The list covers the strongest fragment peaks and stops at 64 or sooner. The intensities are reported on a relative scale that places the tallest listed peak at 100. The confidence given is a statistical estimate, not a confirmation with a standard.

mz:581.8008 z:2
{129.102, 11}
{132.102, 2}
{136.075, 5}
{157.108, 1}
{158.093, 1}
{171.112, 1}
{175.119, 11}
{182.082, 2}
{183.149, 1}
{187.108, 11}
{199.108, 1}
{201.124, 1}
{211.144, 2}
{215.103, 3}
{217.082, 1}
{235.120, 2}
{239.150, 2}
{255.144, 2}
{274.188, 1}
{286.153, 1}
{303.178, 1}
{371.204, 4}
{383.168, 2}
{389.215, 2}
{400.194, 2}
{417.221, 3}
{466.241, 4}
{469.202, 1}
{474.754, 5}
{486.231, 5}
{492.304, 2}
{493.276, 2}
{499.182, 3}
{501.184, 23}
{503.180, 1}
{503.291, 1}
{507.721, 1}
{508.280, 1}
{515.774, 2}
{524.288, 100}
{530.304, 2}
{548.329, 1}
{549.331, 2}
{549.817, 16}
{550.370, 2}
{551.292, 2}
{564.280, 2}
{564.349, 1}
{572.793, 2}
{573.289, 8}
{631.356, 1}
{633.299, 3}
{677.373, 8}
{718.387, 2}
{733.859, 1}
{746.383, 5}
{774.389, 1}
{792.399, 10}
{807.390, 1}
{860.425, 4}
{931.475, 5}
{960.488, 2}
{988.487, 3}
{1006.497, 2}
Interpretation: DVRDFINQR (99%)
Precursor error: -1.7 ppm
Intensity explained: 67%
Backbone bonds with an ion: 8 of 8
Organism: Homo sapiens
Residues the ladder does not order: none
Labelled peaks:
175.119 → y(1)+
303.178 → y(2)+
417.221 → y(3)+
530.304 → y(4)+
677.373 → y(5)+
792.399 → y(6)+
474.754 → y(7)++
524.288 → y(8)++
215.103 → b(2)+
371.204 → b(3)+
486.231 → b(4)+
633.299 → b(5)+
746.383 → b(6)+
860.425 → b(7)+
988.487 → b(8)+
157.108 → y(1)-H2O+
158.093 → y(1)-NH3+
286.153 → y(2)-NH3+
400.194 → y(3)-NH3+
774.389 → y(6)-H2O+
931.475 → y(7)-NH3+
466.241 → y(7)-NH3++
515.774 → y(8)-NH3++
469.202 → b(4)-NH3+
187.108 → a(2)+
718.387 → a(6)+
960.488 → a(8)+
572.793 → parent-H2O++
573.289 → parent-NH3++

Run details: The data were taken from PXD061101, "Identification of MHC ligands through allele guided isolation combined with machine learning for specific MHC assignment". This sample is of Homo sapiens origin. Protease digestion: not performed. MS/MS on Q Exactive, fragmentation by HCD.